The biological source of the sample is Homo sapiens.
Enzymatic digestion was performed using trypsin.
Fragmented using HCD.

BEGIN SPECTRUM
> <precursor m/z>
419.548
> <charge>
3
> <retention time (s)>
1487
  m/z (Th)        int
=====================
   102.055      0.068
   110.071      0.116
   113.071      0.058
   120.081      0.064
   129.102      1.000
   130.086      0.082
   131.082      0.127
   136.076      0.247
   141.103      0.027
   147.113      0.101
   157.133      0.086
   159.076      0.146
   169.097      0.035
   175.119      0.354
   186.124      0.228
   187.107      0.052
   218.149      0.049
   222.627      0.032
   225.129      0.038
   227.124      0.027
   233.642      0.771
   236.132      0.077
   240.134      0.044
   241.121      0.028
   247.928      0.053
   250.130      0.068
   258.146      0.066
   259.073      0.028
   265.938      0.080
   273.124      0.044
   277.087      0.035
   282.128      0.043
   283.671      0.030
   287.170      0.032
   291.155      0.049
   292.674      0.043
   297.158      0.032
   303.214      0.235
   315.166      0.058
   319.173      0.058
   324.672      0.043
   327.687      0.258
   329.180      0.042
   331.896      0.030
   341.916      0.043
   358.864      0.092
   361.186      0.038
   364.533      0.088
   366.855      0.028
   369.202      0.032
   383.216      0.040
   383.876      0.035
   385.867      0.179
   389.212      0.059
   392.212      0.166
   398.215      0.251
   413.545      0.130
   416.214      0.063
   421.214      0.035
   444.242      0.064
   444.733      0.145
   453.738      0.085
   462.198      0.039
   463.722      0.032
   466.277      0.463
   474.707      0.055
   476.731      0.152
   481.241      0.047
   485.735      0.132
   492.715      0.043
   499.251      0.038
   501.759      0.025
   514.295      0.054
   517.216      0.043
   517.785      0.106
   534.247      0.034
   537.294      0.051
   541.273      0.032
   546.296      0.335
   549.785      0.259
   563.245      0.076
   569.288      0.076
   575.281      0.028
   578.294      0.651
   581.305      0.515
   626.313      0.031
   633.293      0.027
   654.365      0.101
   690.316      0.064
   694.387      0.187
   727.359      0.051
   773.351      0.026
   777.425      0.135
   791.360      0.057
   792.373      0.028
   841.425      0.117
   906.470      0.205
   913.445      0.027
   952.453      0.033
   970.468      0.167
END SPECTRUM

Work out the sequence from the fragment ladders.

At charge 3+, a precursor m/z of 419.548 gives a neutral mass of 1255.622 Da.

y ions in order from the C-terminus, measured from water plus a proton (19.018):
y1 175.119: +156.101 = R
y2 303.214: +128.095 = K
y3 466.277: +163.063 = Y
y4 581.305: +115.028 = D
y5 694.387: +113.082 = L/I
y6 841.425: +147.038 = M(+15.99)
y7 970.468: +129.043 = E
Step from the final y ion to the whole peptide (MH+): 286.16 = a gap that this step does not resolve

b ions in order from the N-terminus, measured from a proton (1.007):
b2 159.076: +158.069 = a gap that may be A + S, or G + T (this step gives no order)
b3 287.170: +128.094 = K
b4 416.214: +129.044 = E
b5 563.245: +147.031 = M(+15.99)
b7 791.360: +228.115 = a gap that may be D + L/I, or E + V (this step gives no order)
MH+ less water exceeds the last b ion by 447.26, corresponding to a gap that this step does not resolve

Partial sequence: [158.069]KEM[Oxidation]LDYKR. Any L could be I.

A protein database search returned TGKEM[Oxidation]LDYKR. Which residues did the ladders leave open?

TG weighs 158.069, for the gap of 158.069.
The whole peptide comes to 1255.623 Da, against 1255.622 measured.

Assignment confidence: high
Assignments: 102.055 imm. E, 131.082 a2, 136.076 imm. Y, 159.076 b2, 175.119 y1, 186.124 GK internal, 225.129 y3-NH3++, 233.642 y3++, 240.134 KE-H2O internal, 258.146 KE internal, 259.073 EM[Oxidation]-H2O internal, 273.124 b5-H2O++, 277.087 EM[Oxidation] internal, 282.128 b5++, 287.170 b3, 291.155 y4++, 297.158 GKE-H2O internal, 303.214 y2, 315.166 GKE internal, 385.867 y9+++, 398.215 prec-CH4SO+++, 413.545 prec-H2O+++, 416.214 b4, 421.214 y6++, 453.738 y7-CH4SO++, 462.198 GKEM[Oxidation] internal, 466.277 y3, 476.731 y7-H2O++, 485.735 y7++, 499.251 b5-CH4SO, 517.785 y8-CH4SO++, 541.273 y8-NH3++, 546.296 y9-CH4SO++, 549.785 y8++, 563.245 b5, 569.288 y9-H2O++, 578.294 y9++, 581.305 y4, 694.387 y5, 727.359 b7-CH4SO, 773.351 b7-H2O, 777.425 y6-CH4SO, 791.360 b7, 841.425 y6, 906.470 y7-CH4SO, 952.453 y7-H2O, 970.468 y7